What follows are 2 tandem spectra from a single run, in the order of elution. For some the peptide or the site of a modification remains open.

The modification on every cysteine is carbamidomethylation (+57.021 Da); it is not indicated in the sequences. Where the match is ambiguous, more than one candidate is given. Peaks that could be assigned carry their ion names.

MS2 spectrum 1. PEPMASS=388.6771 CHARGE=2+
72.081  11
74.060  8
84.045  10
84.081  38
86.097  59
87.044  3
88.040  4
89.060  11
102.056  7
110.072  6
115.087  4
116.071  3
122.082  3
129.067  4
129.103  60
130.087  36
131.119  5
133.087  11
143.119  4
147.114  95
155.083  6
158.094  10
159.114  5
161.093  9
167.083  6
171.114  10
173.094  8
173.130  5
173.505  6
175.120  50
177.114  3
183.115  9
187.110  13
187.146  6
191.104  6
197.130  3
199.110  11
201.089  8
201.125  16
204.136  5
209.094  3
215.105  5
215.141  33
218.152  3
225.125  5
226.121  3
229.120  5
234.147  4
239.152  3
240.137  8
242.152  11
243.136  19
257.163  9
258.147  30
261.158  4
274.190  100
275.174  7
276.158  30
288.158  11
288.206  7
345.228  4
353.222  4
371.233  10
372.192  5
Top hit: unidentified
Observed mass: 775.340 Da

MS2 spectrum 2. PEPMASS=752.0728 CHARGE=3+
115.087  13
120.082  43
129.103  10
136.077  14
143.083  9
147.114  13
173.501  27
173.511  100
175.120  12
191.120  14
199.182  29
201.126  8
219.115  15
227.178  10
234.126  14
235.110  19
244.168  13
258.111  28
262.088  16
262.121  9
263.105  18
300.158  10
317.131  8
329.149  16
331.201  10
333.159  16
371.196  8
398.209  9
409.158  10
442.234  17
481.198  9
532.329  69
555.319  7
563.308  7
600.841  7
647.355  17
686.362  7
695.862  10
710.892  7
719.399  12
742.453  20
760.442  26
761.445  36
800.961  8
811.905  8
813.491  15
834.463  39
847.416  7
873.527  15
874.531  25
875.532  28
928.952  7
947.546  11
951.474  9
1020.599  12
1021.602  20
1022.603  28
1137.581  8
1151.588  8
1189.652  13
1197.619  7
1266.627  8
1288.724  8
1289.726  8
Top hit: none found
Observed mass: 2253.197 Da

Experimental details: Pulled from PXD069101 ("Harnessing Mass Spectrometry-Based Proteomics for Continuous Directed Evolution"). The sample was taken from Saccharomyces cerevisiae. Yeast OrthoRep populations carrying the Arabidopsis methionine synthases AtMS1 or AtMS2 were continuously evolved under rising selenomethionine in methionine-free medium. Label-free untargeted proteomics compared evolved with unevolved (starter) populations of each enzyme to assess target enzyme abundance and host methionine metabolic adaptation. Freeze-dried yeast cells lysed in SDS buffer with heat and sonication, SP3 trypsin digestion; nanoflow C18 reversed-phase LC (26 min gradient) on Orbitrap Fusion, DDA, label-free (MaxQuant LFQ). The sample: method: nano C18 LC, Orbitrap Fusion DDA, label-free. Protease used: trypsin. Fragmentation | HCD.